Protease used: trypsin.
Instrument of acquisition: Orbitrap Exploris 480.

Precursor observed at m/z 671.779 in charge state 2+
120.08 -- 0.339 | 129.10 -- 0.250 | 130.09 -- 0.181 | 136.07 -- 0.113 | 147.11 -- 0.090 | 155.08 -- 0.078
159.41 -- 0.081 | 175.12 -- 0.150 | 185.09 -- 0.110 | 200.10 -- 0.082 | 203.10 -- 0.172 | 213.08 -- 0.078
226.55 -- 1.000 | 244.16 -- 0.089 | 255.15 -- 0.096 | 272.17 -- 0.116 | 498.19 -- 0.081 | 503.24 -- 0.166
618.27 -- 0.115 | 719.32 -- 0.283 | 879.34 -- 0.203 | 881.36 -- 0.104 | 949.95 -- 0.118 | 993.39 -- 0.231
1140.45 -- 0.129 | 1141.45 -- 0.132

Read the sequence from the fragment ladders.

The precursor is at m/z 671.779, its charge is 2+, and its neutral mass is 1341.543 Da.

The y series goes from the C-terminus, and its starting value is water plus a proton (19.018):
y1 175.12: +156.10 = R
y2 272.17: +97.05 = P
y4 503.24: +231.07 = possibly A + C(+57.02)
y5 618.27: +115.03 = D
y6 719.32: +101.05 = T
y7 879.34: +160.02 = C(+57.02)
y8 993.39: +114.05 = N
y9 1140.45: +147.06 = F
End of the y ladder to MH+: 202.10 = a gap consistent with T + T

These steps get as far as (202.10 Da)FNC(cam)TD(231.07 Da)PR, leaving the gaps open.

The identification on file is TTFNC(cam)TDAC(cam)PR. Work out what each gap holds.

Gap 202.10 -> TT (202.095)
Gap 231.07 -> AC(cam) (231.068)
Whole peptide: calculated 1341.544 Da, measured 1341.543.

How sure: 0.99
Labelled peaks: 120.08 -> immonium F, 175.12 -> y1+, 185.09 -> b2-H2O+, 203.10 -> b2+, 255.15 -> y2-NH3+, 272.17 -> y2+, 503.24 -> y4+, 618.27 -> y5+, 719.32 -> y6+, 879.34 -> y7+, 993.39 -> y8+, 1140.45 -> y9+, 1141.45 -> y9+ M+1